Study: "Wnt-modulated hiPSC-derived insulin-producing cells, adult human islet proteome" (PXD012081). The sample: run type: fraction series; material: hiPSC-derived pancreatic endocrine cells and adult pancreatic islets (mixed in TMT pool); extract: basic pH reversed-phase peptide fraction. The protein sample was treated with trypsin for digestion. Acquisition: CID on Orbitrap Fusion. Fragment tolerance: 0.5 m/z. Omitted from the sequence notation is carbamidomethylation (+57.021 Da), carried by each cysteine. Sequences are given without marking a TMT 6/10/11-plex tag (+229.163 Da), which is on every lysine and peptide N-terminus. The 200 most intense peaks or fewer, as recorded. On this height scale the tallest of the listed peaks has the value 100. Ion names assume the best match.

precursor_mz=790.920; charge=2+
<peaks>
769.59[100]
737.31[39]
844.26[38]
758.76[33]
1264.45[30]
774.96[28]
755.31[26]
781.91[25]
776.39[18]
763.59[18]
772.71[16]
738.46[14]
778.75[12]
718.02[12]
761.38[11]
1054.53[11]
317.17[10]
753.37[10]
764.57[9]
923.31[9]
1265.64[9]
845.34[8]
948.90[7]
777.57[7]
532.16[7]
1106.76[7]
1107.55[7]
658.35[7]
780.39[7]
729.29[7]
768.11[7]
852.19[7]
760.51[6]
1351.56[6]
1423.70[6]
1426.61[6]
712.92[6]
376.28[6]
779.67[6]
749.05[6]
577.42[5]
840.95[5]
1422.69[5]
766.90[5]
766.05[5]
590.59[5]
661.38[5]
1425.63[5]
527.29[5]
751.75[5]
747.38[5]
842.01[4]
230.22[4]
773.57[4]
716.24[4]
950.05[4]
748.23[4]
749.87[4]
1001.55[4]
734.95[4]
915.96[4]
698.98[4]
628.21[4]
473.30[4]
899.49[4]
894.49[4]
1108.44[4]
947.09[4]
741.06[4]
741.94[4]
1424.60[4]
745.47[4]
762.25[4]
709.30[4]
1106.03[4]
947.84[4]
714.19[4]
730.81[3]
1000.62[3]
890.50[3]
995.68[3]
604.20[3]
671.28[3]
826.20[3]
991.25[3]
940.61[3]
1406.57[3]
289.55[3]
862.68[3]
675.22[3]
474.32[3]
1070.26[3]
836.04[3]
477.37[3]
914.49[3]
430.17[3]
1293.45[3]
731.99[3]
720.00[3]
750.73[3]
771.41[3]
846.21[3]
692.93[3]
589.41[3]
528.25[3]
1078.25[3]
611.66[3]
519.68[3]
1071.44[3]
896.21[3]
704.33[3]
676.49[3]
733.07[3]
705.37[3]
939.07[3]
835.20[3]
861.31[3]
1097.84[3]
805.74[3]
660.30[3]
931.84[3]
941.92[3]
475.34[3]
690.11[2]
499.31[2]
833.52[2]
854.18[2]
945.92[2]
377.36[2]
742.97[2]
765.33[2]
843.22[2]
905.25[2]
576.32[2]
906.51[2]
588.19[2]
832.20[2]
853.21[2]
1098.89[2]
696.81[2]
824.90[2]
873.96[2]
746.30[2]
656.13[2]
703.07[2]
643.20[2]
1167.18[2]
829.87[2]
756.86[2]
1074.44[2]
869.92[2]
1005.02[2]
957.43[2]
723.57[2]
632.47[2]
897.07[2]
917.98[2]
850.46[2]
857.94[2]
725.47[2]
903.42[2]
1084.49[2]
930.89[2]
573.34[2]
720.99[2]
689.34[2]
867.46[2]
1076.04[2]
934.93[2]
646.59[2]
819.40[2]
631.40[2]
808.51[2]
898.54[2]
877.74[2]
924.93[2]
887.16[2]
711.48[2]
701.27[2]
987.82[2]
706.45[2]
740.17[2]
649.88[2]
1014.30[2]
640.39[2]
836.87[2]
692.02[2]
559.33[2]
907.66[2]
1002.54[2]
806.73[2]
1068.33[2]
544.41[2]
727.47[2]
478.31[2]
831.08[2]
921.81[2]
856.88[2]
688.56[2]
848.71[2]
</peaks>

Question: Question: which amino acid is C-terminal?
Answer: Residue: arginine (R).

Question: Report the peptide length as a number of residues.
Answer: 12 amino acid residues.

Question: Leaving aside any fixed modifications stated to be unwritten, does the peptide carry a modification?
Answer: No modifications to list.

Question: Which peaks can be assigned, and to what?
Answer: {"737.31": "y6", "923.31": "y8", "1054.53": "y9", "1264.45": "y11", "317.17": "b1", "527.29": "b3", "658.35": "b4", "729.29": "b5", "844.26": "b6", "1293.45": "b10", "1406.57": "b11", "781.91": "prec-H2O++", "738.46": "y6 isotope", "845.34": "b6 isotope", "1265.64": "y11 isotope"}

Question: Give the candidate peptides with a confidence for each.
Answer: SPIMADFSSQIR - near certain, 99%

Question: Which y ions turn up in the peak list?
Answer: y6, y8, y9 and y11.